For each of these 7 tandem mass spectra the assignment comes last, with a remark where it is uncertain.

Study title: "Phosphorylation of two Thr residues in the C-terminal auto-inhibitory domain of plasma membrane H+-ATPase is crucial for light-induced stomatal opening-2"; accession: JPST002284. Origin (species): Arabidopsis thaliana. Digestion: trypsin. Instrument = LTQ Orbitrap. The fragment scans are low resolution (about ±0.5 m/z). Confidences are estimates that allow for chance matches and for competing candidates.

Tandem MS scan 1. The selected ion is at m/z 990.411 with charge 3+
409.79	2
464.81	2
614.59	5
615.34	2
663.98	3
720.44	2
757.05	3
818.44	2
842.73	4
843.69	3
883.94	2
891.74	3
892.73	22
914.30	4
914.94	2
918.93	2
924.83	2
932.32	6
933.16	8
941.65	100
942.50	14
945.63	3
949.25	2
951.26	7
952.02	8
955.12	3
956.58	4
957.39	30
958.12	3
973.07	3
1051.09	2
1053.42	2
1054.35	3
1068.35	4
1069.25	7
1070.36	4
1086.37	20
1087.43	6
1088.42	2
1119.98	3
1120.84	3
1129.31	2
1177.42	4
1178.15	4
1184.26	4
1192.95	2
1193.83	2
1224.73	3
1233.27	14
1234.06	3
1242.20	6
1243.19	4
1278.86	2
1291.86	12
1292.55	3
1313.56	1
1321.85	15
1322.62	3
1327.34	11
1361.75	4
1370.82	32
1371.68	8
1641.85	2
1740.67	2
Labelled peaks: 663.98: y10 2+ | 720.44: y6-H3PO4 | 818.44: y6 | 883.94: y15-H2O 2+ | 892.73: y15 2+ or y16-H3PO4 2+ | 933.16: y16-NH3 2+ | 941.65: y16 2+ | 957.39: precursor-H3PO4 3+ | 1086.37: b10 | 1087.43: b10 iso1 | 1119.98: y19 2+ | 1129.31: y9-H3PO4 | 1177.42: y20 2+ | 1192.95: y21-H3PO4 2+ | 1233.27: y21-H2O 2+ | 1242.20: y21 2+ | 1291.86: y22 2+ | 1321.85: y24-H3PO4 2+ | 1327.34: y23 2+ | 1370.82: y24 2+ | 1641.85: b16 | 1740.67: b17
Possible sequences:
#1 NISAVEDDEIPTGNGEVS[Phospho]NQPS[Phospho]QNHR at M+2	90%

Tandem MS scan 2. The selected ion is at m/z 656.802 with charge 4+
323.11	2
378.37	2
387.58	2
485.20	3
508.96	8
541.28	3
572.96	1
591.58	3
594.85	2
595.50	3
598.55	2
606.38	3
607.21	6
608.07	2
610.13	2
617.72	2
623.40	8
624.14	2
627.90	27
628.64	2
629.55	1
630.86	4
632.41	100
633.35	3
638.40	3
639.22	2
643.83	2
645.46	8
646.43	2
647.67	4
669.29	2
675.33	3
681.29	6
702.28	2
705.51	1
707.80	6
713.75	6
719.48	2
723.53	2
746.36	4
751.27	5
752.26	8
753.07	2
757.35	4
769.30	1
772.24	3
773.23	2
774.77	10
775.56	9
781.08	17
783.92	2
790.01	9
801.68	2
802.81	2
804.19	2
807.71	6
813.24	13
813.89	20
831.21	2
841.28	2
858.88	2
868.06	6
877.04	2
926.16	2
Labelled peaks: 485.20: b5 | 508.96: y10 2+ | 594.85: y12 2+ | 627.90: y18 3+ or b18-H3PO4 3+ | 632.41: precursor-H3PO4 4+ | 645.46: y7 | 646.43: y7 iso1 | 723.53: y15-H3PO4 2+ | 774.77: b23-H3PO4 3+ | 790.01: y22 3+ | 877.04: b17-H3PO4 2+
Possible sequences:
#1 GKAIDEESLHTS[Phospho]SGDNEKPAVSSGK at M+1	40%
#2 GKAIDEESLHTSS[Phospho]GDNEKPAVSSGK at M+1	30%
#3 GKAIDEESLHT[Phospho]SSGDNEKPAVSSGK at M+1	20%
#4 GKAIDEES[Phospho]LHTSSGDNEKPAVSSGK at M+1	5%

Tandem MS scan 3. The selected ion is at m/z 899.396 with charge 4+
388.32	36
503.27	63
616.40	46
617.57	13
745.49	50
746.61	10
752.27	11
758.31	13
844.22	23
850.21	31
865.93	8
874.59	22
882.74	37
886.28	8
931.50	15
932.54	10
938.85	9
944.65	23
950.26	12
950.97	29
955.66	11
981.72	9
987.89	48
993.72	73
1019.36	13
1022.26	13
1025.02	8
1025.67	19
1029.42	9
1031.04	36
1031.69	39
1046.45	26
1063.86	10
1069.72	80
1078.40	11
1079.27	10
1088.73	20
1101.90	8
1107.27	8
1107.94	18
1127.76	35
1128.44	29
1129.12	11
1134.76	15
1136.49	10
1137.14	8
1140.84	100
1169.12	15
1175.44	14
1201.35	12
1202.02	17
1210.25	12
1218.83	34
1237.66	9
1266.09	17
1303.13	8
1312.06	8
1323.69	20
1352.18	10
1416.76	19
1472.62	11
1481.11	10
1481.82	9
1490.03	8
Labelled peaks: 388.32: y4 | 503.27: y5 | 616.40: y6 | 617.57: y6 iso1 | 745.49: y7 | 746.61: y7 iso1 | 758.31: b20 3+ | 850.21: b15 2+ or b22 3+ | 931.50: y9 | 932.54: y9 iso1 | 993.72: b26 3+ | 1046.45: y10 | 1069.72: b28 3+ | 1088.73: b29 3+ | 1127.76: b20-H2O 2+ | 1136.49: b20 2+ | 1140.84: b31 3+ | 1175.44: y11 | 1210.25: b21 2+ | 1312.06: b24-H3PO4 2+ | 1490.03: b26 2+
Possible sequences:
#1 QSS[Phospho]MAPEKIPEPSVHSEEEVFEDGEEIDGGVR at M+1	35%
#2 QS[Phospho]SMAPEKIPEPSVHSEEEVFEDGEEIDGGVR at M+1	30%
#3 QSSMAPEKIPEPS[Phospho]VHSEEEVFEDGEEIDGGVR at M+1	15%
#4 QSSMAPEKIPEPSVHS[Phospho]EEEVFEDGEEIDGGVR at M+1	10%

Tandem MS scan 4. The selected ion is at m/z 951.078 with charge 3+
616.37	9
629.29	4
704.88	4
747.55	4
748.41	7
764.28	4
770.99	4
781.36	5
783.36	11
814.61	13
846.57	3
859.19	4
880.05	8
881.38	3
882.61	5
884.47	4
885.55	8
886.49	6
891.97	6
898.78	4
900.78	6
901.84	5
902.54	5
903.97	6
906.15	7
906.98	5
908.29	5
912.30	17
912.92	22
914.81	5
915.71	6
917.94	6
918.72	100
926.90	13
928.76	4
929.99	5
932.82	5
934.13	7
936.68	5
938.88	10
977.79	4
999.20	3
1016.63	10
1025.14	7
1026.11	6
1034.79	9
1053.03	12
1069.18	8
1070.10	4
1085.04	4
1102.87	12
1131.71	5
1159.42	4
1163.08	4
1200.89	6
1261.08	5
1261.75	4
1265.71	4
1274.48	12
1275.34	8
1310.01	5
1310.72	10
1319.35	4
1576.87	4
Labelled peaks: 616.37: y6 | 783.36: y7 | 846.57: b15 2+ | 902.54: b8-H2O | 912.30: y8 | 926.90: b16 2+ | 1016.63: y18 2+ | 1034.79: b18 2+ | 1069.18: b19-H3PO4 2+ | 1159.42: y10 | 1261.08: b23-H3PO4 2+ | 1261.75: b11 | 1274.48: y11 | 1275.34: y11 iso1 | 1576.87: b14
Possible sequences:
#1 VTC[Carbamidomethyl]ETEVTNKVTTLDC[Carbamidomethyl]SES[Phospho]PSEAGR at M+1	85%
#2 something else	15%

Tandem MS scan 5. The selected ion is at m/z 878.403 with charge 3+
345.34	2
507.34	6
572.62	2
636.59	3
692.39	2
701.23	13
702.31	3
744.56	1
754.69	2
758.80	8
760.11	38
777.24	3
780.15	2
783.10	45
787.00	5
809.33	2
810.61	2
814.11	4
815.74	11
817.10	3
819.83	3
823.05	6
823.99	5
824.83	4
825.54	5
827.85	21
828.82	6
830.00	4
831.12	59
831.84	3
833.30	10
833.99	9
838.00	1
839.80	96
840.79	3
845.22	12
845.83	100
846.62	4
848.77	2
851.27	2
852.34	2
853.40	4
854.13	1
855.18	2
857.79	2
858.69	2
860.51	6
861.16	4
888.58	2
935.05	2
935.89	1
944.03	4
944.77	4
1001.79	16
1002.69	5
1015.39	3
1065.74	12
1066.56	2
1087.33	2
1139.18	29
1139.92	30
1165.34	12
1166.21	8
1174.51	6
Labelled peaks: 507.34: y8 2+ | 636.59: y10 2+ | 701.23: y11 2+ | 758.80: y12 2+ | 760.11: y18 3+ | 777.24: b7-H3PO4 | 823.05: y13 2+ | 845.83: precursor-H3PO4 3+ | 944.03: y15 2+ | 1001.79: y16 2+ | 1065.74: y17 2+ | 1139.18: y18 2+ | 1165.34: b19 2+
Possible sequences:
#1 S[Phospho]TSFKDEIEDEEELRWAALQR at M+1	60%
#2 STS[Phospho]FKDEIEDEEELRWAALQR at M+1	25%
#3 ST[Phospho]SFKDEIEDEEELRWAALQR at M+1	10%

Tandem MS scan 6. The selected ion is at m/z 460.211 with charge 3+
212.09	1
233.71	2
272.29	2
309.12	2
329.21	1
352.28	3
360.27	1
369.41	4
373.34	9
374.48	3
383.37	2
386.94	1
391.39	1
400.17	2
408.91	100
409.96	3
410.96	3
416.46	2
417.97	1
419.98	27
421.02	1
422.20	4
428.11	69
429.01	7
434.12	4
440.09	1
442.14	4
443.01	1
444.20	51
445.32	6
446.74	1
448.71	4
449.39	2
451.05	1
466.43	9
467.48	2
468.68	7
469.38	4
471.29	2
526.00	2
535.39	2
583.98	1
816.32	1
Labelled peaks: none made
Possible sequences: no confident match

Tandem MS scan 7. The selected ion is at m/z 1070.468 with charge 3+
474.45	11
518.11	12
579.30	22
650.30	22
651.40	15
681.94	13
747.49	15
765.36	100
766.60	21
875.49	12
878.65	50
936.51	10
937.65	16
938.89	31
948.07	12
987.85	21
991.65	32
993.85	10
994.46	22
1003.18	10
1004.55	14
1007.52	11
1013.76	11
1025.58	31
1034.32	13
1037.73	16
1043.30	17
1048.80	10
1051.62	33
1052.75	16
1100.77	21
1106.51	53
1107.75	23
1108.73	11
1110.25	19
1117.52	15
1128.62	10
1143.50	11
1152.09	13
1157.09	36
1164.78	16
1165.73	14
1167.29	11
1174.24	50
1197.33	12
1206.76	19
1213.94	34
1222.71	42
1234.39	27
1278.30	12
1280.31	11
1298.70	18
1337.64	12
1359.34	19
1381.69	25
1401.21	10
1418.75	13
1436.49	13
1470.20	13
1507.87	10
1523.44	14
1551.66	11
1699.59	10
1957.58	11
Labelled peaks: 579.30: y5 | 650.30: y6 | 765.36: y7 | 936.51: b7-H2O | 938.89: b16-H3PO4 2+ | 987.85: b16 2+ | 991.65: y9 | 994.46: b8-NH3 | 1003.18: b17-H3PO4 2+ | 1037.73: precursor-H3PO4 3+ | 1048.80: y18 2+ | 1051.62: b17 2+ | 1106.51: y10 | 1128.62: b10-H3PO4 | 1157.09: b19-H2O 2+ | 1222.71: b20 2+ | 1280.31: b21 2+ | 1359.34: b23 2+ | 1381.69: y12 | 1401.21: y24-H2O 2+ | 1551.66: b13-H2O
Possible sequences:
#1 EM[Oxidation]LQS[Phospho]IRGTNEVDEEFQDLIDASEESK at M+1	75%
#2 EM[Oxidation]LQSIRGT[Phospho]NEVDEEFQDLIDASEESK at M+1	10%